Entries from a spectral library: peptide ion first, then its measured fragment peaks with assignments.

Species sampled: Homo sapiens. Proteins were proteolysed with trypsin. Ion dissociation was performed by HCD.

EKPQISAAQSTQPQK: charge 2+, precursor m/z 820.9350
mz:101.0715 intensity:5 ion:imm. Q
mz:115.0870 intensity:12
mz:129.1021 intensity:67 ion:y1-H2O
mz:130.0864 intensity:7 ion:y1-NH3
mz:147.1133 intensity:14 ion:y1
mz:167.0939 intensity:4
mz:172.0716 intensity:5
mz:175.1194 intensity:15
mz:195.0876 intensity:30
mz:198.1242 intensity:7 ion:int(PQ-CO)
mz:210.0263 intensity:5
mz:211.0106 intensity:12
mz:219.5605 intensity:4
mz:226.1184 intensity:100 ion:int(PQ)
mz:226.1387 intensity:5
mz:240.1341 intensity:43 ion:b2-H2O
mz:258.1468 intensity:11 ion:b2
mz:271.1414 intensity:6 ion:int(AAQ)
mz:275.1718 intensity:5 ion:y2
mz:276.1547 intensity:4
mz:308.1728 intensity:11
mz:339.2017 intensity:28 ion:int(PQI)
mz:366.1802 intensity:3
mz:372.2237 intensity:73 ion:y3
mz:397.1712 intensity:4
mz:415.1855 intensity:5
mz:426.2353 intensity:4 ion:int(PQIS)
mz:430.9345 intensity:4
mz:497.2672 intensity:5
mz:528.2603 intensity:4
mz:567.2701 intensity:4
mz:578.3334 intensity:4 ion:b5-H2O
mz:593.7971 intensity:10
mz:596.3331 intensity:4 ion:b5
mz:601.3160 intensity:5
mz:611.3137 intensity:44
mz:626.8487 intensity:4
mz:627.3608 intensity:4
mz:683.8509 intensity:5 ion:b13^2
mz:684.3577 intensity:15
mz:688.3666 intensity:6 ion:y6
mz:692.3641 intensity:76 ion:y13^2
mz:756.4081 intensity:13 ion:y14^2
mz:756.9194 intensity:6
mz:772.4081 intensity:3
mz:785.4114 intensity:5
mz:788.4091 intensity:5
mz:799.3941 intensity:5 ion:y7-NH3
mz:803.4349 intensity:4
mz:811.9307 intensity:27 ion:precursor-H2O^2
mz:816.4249 intensity:13 ion:y7
mz:887.4625 intensity:20 ion:y8
mz:889.4584 intensity:4
mz:914.4649 intensity:10
mz:946.4713 intensity:4
mz:958.4852 intensity:17 ion:y9
mz:965.0210 intensity:3
mz:1027.5365 intensity:13 ion:y10-H2O
mz:1045.5277 intensity:52 ion:y10
mz:1158.6105 intensity:27 ion:y11
mz:1251.6111 intensity:5 ion:b12-H2O
mz:1269.6448 intensity:6 ion:b12
mz:1383.7333 intensity:21 ion:y13
mz:1384.7147 intensity:15
Confidence: 0.99